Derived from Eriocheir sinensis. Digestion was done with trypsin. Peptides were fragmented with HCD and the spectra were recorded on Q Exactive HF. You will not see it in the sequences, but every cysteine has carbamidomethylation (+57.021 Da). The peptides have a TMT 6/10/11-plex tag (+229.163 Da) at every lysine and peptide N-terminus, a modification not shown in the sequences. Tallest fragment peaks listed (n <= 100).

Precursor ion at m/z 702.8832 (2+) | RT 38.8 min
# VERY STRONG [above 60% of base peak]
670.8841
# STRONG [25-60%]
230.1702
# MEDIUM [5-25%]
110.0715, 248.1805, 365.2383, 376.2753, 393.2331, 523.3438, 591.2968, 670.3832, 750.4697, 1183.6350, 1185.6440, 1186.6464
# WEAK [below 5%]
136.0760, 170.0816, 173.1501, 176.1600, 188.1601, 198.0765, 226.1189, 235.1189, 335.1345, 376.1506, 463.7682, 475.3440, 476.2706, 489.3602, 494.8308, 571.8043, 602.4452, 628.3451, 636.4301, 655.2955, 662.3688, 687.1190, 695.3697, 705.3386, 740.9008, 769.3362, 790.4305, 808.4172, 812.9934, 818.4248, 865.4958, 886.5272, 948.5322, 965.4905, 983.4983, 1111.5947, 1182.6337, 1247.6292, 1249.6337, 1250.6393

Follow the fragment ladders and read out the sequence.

The neutral mass of the precursor (m/z 702.8832, 2+) is 1403.752 Da.

y series, read from the C-terminus, beginning at water plus a proton (19.018):
y1 376.2753: +357.2575 = K(+229.16)
y2 523.3438: +147.0685 = F
y3 636.4301: +113.0863 = L/I
y4 750.4697: +114.0396 = N
y5 865.4958: +115.0261 = D
From: last y ion; to: whole peptide (MH+); difference: 539.26 = possibly M(+15.99) + Y, after taking off the terminal +229.16

Here is the b series, read from the N-terminus and starting from a proton (1.007):
b1 393.2331: +392.2258 = Y with the terminal +229.16
b3 655.2955: +262.0624 = possibly D + M(+15.99), or M + M
b4 769.3362: +114.0407 = N
Last b ion to MH+ minus water: 617.41 = an open gap

b 393.2331 plus y 865.4958 differs from the neutral mass plus two protons by 147.04 = M(+15.99)

Matched peptide: YM(+15.99)DNIFK. Calculated mass: 1403.752 Da. The mass differences alone cannot distinguish L from I.

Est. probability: 99%
What each peak is:
376.2753  y1
523.3438  y2
636.4301  y3
750.4697  y4
865.4958  y5
393.2331  b1
655.2955  b3
769.3362  b4
948.5322  y6-CH4SO
476.2706  b2-CH4SO
591.2968  b3-CH4SO
705.3386  b4-CH4SO
818.4248  b5-CH4SO
965.4905  b6-CH4SO
365.2383  a1
670.8841  p-CH4SO(2+)
136.0760  imm Y
230.1702  whole tag